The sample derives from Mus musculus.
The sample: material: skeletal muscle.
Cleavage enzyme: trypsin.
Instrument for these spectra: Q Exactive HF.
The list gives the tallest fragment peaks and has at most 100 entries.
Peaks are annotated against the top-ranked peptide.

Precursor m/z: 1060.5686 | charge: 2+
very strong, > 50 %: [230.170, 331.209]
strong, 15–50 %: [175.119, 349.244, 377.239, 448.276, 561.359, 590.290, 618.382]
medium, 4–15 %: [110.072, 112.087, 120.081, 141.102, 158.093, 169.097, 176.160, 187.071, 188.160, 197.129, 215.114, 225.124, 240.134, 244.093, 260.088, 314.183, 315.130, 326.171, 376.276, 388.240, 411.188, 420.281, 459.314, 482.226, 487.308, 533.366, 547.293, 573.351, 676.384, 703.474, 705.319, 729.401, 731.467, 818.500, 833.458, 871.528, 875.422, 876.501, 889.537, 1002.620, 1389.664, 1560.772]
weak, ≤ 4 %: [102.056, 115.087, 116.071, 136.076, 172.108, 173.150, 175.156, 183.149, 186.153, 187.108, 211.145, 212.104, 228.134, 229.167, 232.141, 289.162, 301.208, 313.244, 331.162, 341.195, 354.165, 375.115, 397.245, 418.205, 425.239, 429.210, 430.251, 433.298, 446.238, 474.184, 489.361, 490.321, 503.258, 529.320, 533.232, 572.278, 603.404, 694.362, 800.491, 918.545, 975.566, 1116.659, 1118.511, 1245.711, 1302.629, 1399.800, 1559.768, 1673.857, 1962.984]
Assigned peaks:
m/z 175.119: y1
m/z 232.141: y2
m/z 331.209: y3
m/z 446.238: y4
m/z 503.258: y5
m/z 590.290: y6
m/z 705.319: y7
m/z 875.422: y9
m/z 1118.511: y11
m/z 1302.629: y13
m/z 1389.664: y14
m/z 1559.768: y16
m/z 377.239: b1
m/z 448.276: b2
m/z 561.359: b3
m/z 618.382: b4
m/z 731.467: b5
m/z 818.500: b6
m/z 889.537: b7
m/z 1002.620: b8
m/z 1116.659: b9
m/z 1245.711: b10
m/z 158.093: y1-NH3
m/z 215.114: y2-NH3
m/z 314.183: y3-NH3
m/z 429.210: y4-NH3
m/z 572.278: y6-H2O
m/z 800.491: b6-H2O
m/z 871.528: b7-H2O
m/z 349.244: a1
m/z 420.281: a2
m/z 533.366: a3
m/z 703.474: a5
m/z 228.134: internal IN
m/z 244.093: internal NE
m/z 260.088: internal DSG
m/z 315.130: internal NEA
m/z 375.115: internal DSGD
m/z 102.056: Imm-E
m/z 112.087: Imm-R-NH3
m/z 120.081: Imm-F
m/z 230.170: intact tag
m/z 1560.772: y16+i
First choice: [+229.1629]-FALGISAINEAVDSGDVGR
Posterior probability: 99%
Elemental formula: C89[13C]4H151N24[15N]O31
Error: +5.4 ppm
Organism: Mus musculus
Order not fixed by the main ion series: A11-V12